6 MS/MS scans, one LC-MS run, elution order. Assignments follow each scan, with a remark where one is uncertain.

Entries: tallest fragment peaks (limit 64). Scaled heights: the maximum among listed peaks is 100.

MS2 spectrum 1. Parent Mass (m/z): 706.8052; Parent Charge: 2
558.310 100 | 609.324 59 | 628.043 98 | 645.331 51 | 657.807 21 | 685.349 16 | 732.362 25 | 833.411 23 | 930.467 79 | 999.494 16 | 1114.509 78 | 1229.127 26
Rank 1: SLDS[+79.9663]PTSSPGAGTR
Reliability: 0.99
Other candidates: none close
Elemental formula: C53H90N17O26P
Backbone bonds with an ion: 4 of 13
Observed mass: 1411.596 Da
Residues whose order the peaks leave open: S1-S4, S8-R14
Fragment assignments:
558.310 100 ? | 609.324 59 ? | 628.043 98 ? | 645.331 51 y7 | 657.807 21 precursor-98^2 | 685.349 16 ? | 732.362 25 y8 | 833.411 23 y9 | 930.467 79 y10 | 999.494 16 y11-98 | 1114.509 78 y12-98 | 1229.127 26 ?

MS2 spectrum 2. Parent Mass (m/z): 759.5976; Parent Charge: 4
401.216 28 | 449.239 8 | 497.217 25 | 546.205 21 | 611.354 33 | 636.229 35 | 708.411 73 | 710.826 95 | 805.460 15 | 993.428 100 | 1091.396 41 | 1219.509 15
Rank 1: HNIAGTTHSGAEKDVDVSEDS[+79.9663]PPPLPER
Reliability: 0.40
Other candidates: HNIAGTTHSGAEKDVDVS[+79.9663]EDSPPPLPER [0.05]; HNIAGTTHS[+79.9663]GAEKDVDVSEDSPPPLPER [0.05]
Observed mass: 3034.361 Da
Fragment assignments (first sequence):
401.216 28 y3 | 449.239 8 ? | 497.217 25 ? | 546.205 21 ? | 611.354 33 y5 | 636.229 35 ? | 708.411 73 y6 | 710.826 95 ? | 805.460 15 y7 | 993.428 100 ? | 1091.396 41 ? | 1219.509 15 ?

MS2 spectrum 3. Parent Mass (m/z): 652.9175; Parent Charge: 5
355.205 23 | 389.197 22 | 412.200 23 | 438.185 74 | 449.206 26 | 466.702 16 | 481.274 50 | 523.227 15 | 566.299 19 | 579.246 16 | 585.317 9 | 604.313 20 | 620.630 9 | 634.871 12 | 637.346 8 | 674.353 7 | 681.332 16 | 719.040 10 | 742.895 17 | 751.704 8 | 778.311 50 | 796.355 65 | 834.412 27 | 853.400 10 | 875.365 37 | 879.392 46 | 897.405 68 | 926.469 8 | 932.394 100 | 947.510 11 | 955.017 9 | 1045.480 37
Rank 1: RPTPNDDTLDEGVGLVHSNIATEHIPS[+79.9663]PAK
Reliability: 0.60
Other candidates: none close
Observed mass: 3259.551 Da
Fragment assignments:
355.205 23 b3 | 389.197 22 ? | 412.200 23 ? | 438.185 74 ? | 449.206 26 b8^2 | 466.702 16 ? | 481.274 50 y5-98 | 523.227 15 ? | 566.299 19 b5 | 579.246 16 y5 | 585.317 9 ? | 604.313 20 ? | 620.630 9 ? | 634.871 12 ? | 637.346 8 ? | 674.353 7 ? | 681.332 16 b6 | 719.040 10 ? | 742.895 17 ? | 751.704 8 ? | 778.311 50 ? | 796.355 65 b7 | 834.412 27 ? | 853.400 10 ? | 875.365 37 ? | 879.392 46 b8-18 | 897.405 68 b8 | 926.469 8 ? | 932.394 100 ? | 947.510 11 ? | 955.017 9 y19-98^2 | 1045.480 37 ?

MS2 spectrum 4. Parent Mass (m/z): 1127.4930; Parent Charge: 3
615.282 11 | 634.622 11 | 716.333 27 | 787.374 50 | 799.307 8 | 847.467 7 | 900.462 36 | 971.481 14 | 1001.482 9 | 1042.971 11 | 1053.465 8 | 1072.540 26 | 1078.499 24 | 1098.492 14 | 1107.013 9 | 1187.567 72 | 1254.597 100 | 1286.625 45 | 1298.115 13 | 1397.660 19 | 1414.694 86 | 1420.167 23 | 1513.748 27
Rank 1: DISEGGESPVVQS[+79.9663]DEEEVQVDTALATSHTDR
Reliability: 0.85
Other candidates: none close
Elemental formula: C134H215N38O62P
Backbone bonds with an ion: 10 of 30
Observed mass: 3379.457 Da
Residues whose order the peaks leave open: D1-E17, S27-R31
Fragment assignments:
615.282 11 y5 | 634.622 11 ? | 716.333 27 y6 | 787.374 50 y7 | 799.307 8 ? | 847.467 7 ? | 900.462 36 y8 | 971.481 14 y9 | 1001.482 9 ? | 1042.971 11 y19-98^2 | 1053.465 8 ? | 1072.540 26 y10 | 1078.499 24 ? | 1098.492 14 ? | 1107.013 9 y20-98^2 | 1187.567 72 y11 | 1254.597 100 y23-98^2 | 1286.625 45 y12 | 1298.115 13 y24-98^2 | 1397.660 19 y13-17 | 1414.694 86 y13 | 1420.167 23 ? | 1513.748 27 y14

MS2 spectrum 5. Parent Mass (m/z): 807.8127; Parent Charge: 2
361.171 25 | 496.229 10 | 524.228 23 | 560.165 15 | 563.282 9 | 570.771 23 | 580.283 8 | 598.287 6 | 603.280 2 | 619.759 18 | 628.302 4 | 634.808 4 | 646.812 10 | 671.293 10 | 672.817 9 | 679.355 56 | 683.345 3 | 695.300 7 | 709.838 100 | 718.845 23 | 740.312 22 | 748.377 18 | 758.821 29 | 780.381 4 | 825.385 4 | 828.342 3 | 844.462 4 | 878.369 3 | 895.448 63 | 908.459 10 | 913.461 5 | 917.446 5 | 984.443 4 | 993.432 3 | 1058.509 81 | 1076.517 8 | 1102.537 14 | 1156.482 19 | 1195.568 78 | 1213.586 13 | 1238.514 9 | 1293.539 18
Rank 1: GS[+79.9663]PHYFS[+79.9663]PFRPY
Reliability: 0.99
Other candidates: none close
Elemental formula: C71H93N17O23P2
Backbone bonds with an ion: 4 of 11
Observed mass: 1613.611 Da
Residues whose order the peaks leave open: G1-P3, F6-S7, P8-Y12
Fragment assignments:
361.171 25 ? | 496.229 10 ? | 524.228 23 b5-98 | 560.165 15 ? | 563.282 9 ? | 570.771 23 ? | 580.283 8 ? | 598.287 6 y9-98^2 | 603.280 2 ? | 619.759 18 b10-98^2 | 628.302 4 ? | 634.808 4 ? | 646.812 10 y10-98^2 | 671.293 10 b6-98 | 672.817 9 ? | 679.355 56 y5 | 683.345 3 ? | 695.300 7 ? | 709.838 100 ? | 718.845 23 ? | 740.312 22 ? | 748.377 18 y6-98 | 758.821 29 precursor-98^2 | 780.381 4 ? | 825.385 4 ? | 828.342 3 y6-18 | 844.462 4 ? | 878.369 3 ? | 895.448 63 y7-98 | 908.459 10 ? | 913.461 5 ? | 917.446 5 ? | 984.443 4 ? | 993.432 3 y7 | 1058.509 81 y8-98 | 1076.517 8 ? | 1102.537 14 ? | 1156.482 19 y8 | 1195.568 78 y9-98 | 1213.586 13 ? | 1238.514 9 b10-98 | 1293.539 18 y9

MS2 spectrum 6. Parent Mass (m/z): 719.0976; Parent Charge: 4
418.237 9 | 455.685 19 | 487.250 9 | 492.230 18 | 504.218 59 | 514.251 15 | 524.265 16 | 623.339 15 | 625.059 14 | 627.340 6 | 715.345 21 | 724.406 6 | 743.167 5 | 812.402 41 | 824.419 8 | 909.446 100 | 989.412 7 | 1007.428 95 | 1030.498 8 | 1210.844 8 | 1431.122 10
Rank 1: EAEALLQSMGLTPESPIVPPPMS[+79.9663]PSSK
Reliability: 0.85
Other candidates: none close
Elemental formula: C122H202N29O44PS2
Backbone bonds with an ion: 6 of 26
Observed mass: 2872.361 Da
Residues whose order the peaks leave open: E1-L5, Q7-G10, L11-V18, P20-S23, P24-K27
Fragment assignments:
418.237 9 y4 | 455.685 19 y8^2 | 487.250 9 y5-98 | 492.230 18 ? | 504.218 59 y9^2 | 514.251 15 b5 | 524.265 16 ? | 623.339 15 int PESPIV | 625.059 14 ? | 627.340 6 b6 | 715.345 21 y7-98 | 724.406 6 ? | 743.167 5 ? | 812.402 41 y8-98 | 824.419 8 b8-18 | 909.446 100 y9-98 | 989.412 7 y9-18 | 1007.428 95 y9 | 1030.498 8 b10 | 1210.844 8 ? | 1431.122 10 ?

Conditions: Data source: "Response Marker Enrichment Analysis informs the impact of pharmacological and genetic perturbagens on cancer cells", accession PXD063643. The sample derives from Homo sapiens. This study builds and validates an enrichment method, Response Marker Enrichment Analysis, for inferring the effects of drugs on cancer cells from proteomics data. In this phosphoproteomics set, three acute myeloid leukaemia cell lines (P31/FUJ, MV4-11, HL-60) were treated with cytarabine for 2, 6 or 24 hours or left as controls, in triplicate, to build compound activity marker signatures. Conditions of this sample: strain: MV4-11; material: acute myeloid leukaemia cell line cells; health: acute myeloid leukaemia; treatment: cytarabine; dose: 2 µM; time: 24 h; extract: phosphopeptide enrichment (TiO2). The protease here was trypsin. Acquisition was done on Q Exactive.